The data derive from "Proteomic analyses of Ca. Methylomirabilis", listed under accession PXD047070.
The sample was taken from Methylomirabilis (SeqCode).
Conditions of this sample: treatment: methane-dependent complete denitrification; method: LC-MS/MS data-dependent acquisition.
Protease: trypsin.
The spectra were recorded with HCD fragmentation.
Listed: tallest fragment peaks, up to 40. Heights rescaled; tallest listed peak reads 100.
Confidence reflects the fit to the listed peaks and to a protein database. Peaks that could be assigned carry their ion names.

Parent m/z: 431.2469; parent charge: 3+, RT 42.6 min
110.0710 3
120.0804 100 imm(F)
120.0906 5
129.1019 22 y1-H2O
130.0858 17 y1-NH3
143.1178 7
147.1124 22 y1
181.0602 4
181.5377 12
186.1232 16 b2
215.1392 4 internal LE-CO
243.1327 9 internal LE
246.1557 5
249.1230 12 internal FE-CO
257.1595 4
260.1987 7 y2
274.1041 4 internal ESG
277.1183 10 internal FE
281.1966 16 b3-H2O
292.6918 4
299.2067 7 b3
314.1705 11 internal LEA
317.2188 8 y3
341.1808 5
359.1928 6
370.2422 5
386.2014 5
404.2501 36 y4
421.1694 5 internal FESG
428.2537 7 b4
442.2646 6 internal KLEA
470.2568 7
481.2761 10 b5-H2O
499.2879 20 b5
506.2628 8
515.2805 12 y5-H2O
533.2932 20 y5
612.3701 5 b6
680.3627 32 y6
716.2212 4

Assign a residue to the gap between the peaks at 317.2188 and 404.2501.
The peaks are 87.0313 apart, matching serine (S) with residue mass 87.0320.

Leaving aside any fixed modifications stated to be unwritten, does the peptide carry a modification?
Modifications to report: none.

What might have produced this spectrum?
GKLEAIFESGIK - confident

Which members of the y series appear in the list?
y1, y2, y3, y4, y5 and y6.

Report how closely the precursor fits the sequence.
The expected m/z is 431.2467, making the error +0.4 ppm.

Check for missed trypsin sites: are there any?
Cleavage was missed after K2, for a total of 1.